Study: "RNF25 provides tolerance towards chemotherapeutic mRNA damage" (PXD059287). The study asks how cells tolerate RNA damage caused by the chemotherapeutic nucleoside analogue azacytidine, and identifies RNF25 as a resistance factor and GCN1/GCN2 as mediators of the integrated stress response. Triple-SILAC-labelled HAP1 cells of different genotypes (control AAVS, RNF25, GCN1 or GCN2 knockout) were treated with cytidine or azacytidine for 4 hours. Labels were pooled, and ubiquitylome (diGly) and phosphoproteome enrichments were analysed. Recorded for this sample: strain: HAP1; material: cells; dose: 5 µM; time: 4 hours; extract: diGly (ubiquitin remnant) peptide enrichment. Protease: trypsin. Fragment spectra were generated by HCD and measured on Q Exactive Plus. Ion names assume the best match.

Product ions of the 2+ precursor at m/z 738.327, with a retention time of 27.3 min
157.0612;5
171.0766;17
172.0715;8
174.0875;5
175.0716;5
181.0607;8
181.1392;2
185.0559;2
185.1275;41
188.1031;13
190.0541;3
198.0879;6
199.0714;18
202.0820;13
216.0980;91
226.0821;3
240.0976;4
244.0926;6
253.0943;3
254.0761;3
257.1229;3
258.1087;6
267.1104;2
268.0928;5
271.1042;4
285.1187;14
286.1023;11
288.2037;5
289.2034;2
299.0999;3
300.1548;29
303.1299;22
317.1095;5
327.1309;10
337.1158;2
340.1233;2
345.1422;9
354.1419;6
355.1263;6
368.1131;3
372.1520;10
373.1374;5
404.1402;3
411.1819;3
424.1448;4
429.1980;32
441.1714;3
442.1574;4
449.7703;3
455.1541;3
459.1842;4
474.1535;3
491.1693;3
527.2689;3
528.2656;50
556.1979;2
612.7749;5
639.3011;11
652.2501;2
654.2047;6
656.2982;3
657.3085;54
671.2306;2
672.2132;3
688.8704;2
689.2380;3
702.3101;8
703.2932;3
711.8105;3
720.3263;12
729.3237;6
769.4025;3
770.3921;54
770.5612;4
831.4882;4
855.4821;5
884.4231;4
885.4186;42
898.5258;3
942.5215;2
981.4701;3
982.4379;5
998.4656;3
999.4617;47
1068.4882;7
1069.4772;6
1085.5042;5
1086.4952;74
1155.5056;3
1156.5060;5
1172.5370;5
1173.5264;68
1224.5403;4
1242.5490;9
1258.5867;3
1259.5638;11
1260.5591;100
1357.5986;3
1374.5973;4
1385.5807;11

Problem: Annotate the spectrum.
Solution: y11 (1260.56), b2 (216.10), y9 (1086.50), y10 (1173.53), y5 (657.31), y6 (770.39), y4 (528.27), y8 (999.46), y7 (885.42), y1 (185.13), y3 (429.20), y2 (300.15), b3 (303.13), b2-NH3 (199.07), b3-H2O (285.12), a2 (188.10), internal NS (202.08), y5-H2O (639.30), b3-NH3 (286.10), b4-H2O (372.15), y11-H2O (1242.55), y9-H2O (1068.49), b2-H2O (198.09), y9-NH3 (1069.48), p-H2O++ (729.32), internal SS-H2O (157.06), internal SS (175.07), internal SND (317.11), y8-NH3 (982.44), b4-NH3 (373.14), internal NS-CO (174.09), y10-NH3 (1156.51), b5-H2O (459.18), y12 (1374.60), internal SND-H2O (299.10), y10-H2O (1155.51), y3-H2O (411.18), b7-NH3 (689.24), internal SSND (404.14)

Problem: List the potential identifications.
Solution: {"TNSSSNDLEVEDR[Label:13C(6)15N(4)]": "99%"}